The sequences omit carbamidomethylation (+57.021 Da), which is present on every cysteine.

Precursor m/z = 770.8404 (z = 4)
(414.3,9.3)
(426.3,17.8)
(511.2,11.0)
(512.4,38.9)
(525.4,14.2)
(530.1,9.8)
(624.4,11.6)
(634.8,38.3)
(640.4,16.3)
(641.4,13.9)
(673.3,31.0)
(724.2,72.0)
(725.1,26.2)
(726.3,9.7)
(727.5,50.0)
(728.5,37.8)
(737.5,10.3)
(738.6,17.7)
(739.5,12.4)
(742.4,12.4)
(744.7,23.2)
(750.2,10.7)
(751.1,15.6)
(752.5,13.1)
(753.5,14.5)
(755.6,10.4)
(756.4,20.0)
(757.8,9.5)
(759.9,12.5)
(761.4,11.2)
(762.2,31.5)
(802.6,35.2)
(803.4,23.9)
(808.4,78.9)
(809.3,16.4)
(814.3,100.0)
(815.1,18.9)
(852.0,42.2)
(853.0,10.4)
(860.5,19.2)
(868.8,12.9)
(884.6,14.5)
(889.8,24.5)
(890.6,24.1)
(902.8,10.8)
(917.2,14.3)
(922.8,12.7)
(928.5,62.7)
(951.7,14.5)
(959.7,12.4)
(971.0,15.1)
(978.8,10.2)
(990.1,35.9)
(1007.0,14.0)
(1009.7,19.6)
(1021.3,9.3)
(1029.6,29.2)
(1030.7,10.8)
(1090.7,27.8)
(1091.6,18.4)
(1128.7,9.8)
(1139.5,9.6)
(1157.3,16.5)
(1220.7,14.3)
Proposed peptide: LGQDNLEMYDANIHDVNDYGYDVHNR
Confidence in the match: 99%
Modifications: none; Mass error: -1.3 ppm; Intensity explained: 45%; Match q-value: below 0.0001; Precursor neutral mass: 3079.332 Da
Fragment assignments:
m/z 814.3: y20^3+
m/z 928.5: y23^3+
m/z 727.5: y18^3+
m/z 852.0: y21^3+
m/z 512.4: y8^2+
m/z 634.8: y16^3+
m/z 990.1: y25^3+
m/z 802.6: y13^2+
m/z 673.3: y17^3+
m/z 1029.6: b18^2+
m/z 1090.7: y18^2+
m/z 860.5: y7
m/z 426.3: y3
m/z 640.4: y5
m/z 971.0: y24^3+
m/z 951.7: y16^2+
m/z 1220.7: y20^2+
m/z 525.4: y4
m/z 624.4: b6-NH3
m/z 511.2: b5-NH3
m/z 1139.5: b20^2+
m/z 414.3: b4

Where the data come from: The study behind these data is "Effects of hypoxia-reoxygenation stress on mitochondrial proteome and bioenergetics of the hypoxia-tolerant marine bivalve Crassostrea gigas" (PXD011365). Species of origin: Magallana gigas. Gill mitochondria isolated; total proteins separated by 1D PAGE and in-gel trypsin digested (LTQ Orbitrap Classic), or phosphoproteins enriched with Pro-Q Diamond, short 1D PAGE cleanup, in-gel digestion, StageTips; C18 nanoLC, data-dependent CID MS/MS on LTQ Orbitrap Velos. Recorded for this sample: material: gill mitochondria; extract: phosphoprotein-enriched mitochondrial proteins. Digest: trypsin. The fragment scans are low resolution (about ±0.5 m/z).